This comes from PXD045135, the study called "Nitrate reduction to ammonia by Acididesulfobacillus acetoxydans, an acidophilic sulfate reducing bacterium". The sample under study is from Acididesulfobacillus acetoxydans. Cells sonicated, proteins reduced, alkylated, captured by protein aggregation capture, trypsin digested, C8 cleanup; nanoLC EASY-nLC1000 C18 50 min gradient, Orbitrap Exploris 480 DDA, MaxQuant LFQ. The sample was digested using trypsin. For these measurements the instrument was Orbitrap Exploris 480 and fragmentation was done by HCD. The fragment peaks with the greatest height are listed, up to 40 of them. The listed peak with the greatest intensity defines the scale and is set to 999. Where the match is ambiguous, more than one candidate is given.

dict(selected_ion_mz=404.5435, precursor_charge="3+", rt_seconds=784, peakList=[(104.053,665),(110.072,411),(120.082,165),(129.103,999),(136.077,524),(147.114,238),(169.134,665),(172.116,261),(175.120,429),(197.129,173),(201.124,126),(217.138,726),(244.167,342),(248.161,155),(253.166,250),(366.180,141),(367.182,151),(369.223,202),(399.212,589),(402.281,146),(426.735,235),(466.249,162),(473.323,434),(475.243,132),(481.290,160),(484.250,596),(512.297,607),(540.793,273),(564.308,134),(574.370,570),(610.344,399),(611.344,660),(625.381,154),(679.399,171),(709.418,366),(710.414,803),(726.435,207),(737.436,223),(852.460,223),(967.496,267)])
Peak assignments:
- y1, 175.120
- y3, 402.281
- y4, 473.323
- y5, 574.370
- y6, 737.436
- y6^2, 369.223
- y7, 852.460
- y7^2, 426.735
- y8, 967.496
- y8^2, 484.250
- y9^2, 540.793
- y8-H2O^2, 475.243
- a2, 217.138
- imm(M), 104.053
- imm(Y), 136.077
Likeliest peptide: MIDDYTAKVR (prob. 99%)
Precursor error: +5.8 ppm; Intensity explained: 40%; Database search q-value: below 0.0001; Species: Acididesulfobacillus acetoxydans; Precursor neutral mass: 1210.609 Da; Order not shown by the fragments: K8-V9
Probable co-eluting peptide: IKDMTLLSHR/3 at m/z 405.23, with y3 399.212, y4 512.297, y5 625.381, y6 726.435